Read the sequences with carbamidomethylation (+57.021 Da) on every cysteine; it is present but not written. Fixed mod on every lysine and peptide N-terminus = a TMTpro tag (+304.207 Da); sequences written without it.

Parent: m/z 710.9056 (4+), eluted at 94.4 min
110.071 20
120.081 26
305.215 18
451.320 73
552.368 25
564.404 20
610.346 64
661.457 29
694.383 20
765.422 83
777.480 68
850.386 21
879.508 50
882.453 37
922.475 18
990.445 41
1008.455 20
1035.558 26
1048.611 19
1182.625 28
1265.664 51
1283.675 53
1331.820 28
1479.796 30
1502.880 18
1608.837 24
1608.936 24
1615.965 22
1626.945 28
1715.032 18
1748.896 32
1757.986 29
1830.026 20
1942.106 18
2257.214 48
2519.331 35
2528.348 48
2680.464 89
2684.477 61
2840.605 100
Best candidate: FAHDFLFTPVEASLLAPQTK
ID confidence: 90%
Modified residues: only the fixed ones | Molecular formula: C122[13C]14H208N26[15N]4O35 | Neutral mass: 2839.593 Da | Stretches of unproven order: F1-F5, P9-V10, A12-A16, P17-Q18
Fragment assignments:
immonium H: 110.07
immonium F: 120.08
intact tag: 305.22
y1: 451.32
y2: 552.37
y4: 777.48
b5: 922.48
b6: 1035.56
b7: 1182.63
b8-H2O: 1265.66
b8: 1283.68
b10: 1479.80
b11: 1608.84
b13-H2O: 1748.90

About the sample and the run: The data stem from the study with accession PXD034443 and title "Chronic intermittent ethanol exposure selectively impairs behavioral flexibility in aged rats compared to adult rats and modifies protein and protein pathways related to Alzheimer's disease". Sample source (organism): Rattus norvegicus. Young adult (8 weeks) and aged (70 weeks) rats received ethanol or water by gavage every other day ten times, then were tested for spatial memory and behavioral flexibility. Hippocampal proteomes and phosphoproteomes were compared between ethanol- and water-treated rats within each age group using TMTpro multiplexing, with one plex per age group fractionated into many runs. Digestion was done with trypsin. Spectra were acquired on Q Exactive HF.